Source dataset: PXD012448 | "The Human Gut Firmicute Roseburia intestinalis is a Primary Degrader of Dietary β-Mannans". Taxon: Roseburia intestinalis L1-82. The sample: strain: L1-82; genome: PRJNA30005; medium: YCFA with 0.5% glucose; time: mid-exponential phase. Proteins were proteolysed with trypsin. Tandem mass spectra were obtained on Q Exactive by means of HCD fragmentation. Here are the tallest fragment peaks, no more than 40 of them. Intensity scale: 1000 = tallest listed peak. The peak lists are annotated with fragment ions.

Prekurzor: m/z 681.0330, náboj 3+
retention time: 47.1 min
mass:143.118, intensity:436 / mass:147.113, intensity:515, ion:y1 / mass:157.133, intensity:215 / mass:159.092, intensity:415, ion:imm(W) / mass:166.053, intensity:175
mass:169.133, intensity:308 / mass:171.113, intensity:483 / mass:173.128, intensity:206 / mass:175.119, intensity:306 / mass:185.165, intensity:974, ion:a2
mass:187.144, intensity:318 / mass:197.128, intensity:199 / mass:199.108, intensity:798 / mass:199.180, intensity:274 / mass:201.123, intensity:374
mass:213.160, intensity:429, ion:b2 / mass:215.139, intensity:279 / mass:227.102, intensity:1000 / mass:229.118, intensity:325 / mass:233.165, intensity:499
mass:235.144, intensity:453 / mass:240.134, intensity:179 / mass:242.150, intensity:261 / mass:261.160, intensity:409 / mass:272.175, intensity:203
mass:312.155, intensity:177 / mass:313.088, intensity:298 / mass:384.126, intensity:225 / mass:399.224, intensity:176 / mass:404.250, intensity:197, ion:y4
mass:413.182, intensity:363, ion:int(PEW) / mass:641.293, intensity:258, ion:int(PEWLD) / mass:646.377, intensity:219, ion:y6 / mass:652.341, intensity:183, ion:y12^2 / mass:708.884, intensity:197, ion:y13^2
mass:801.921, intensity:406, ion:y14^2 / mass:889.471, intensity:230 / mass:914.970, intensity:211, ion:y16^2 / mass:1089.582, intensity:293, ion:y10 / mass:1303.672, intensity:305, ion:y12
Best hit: LVPEWLDVDAEKLQ[Deamidated]GTVK (90%)
Molecular formula: C93H149N21O30; Cleavages seen: 8 of 17; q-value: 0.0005; From protein: Small ribosomal subunit protein uS4 (rpsD, C7GCX6); Protein's organism: Roseburia intestinalis; Residues the ladder does not order: L1-V2, P3-E4, D7-V8, D9-K12, L13-Q14, G15-V17